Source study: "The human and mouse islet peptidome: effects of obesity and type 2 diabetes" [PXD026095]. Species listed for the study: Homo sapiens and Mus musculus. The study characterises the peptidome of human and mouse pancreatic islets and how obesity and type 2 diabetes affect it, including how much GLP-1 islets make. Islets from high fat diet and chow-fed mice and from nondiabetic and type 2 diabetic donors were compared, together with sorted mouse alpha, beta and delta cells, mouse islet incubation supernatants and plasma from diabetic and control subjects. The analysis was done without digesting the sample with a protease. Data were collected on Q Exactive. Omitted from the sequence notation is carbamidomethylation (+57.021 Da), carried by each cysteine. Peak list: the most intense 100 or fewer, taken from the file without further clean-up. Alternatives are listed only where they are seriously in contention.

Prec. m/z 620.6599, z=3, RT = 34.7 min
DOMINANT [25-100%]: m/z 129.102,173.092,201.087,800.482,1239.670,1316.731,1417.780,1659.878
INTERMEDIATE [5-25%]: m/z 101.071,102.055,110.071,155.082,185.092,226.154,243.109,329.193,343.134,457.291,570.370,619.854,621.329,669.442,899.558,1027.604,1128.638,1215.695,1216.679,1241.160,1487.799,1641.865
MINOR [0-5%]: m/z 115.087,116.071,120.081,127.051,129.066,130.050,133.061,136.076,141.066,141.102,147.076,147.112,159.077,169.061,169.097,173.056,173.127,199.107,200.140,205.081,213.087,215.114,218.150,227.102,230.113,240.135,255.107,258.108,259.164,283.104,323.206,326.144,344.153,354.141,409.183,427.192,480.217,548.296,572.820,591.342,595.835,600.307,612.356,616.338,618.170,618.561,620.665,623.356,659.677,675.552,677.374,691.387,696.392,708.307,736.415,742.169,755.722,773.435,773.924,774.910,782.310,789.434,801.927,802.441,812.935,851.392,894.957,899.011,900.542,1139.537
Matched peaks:
imm. Q: 101.071
imm. E: 102.055
int. GA: 129.066
y2-H2O: 155.082
y2: 173.092
b2: 201.087
a3: 230.113
int. GGGA: 243.109
b3: 258.108
y3: 329.193
b5-H2O: 354.141
y4: 457.291
y5: 570.370
y6: 669.442
y15++: 773.435
y7: 800.482
y16++: 801.927
y18++: 894.957
y8: 899.558
y9: 1027.604
y10: 1128.638
y11: 1215.695
y12: 1316.731
y13: 1417.780
y17-H2O: 1641.865
y17: 1659.878
Top candidate: AEGGGATTSTQVMVIKRPG
Estimated confidence: confident
Chemical formula: C77H134N24O27S; Explained intensity: 57%; Bonds covered: 16 of 18; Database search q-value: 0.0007; Organism: Homo sapiens; Measured neutral mass: 1858.958 Da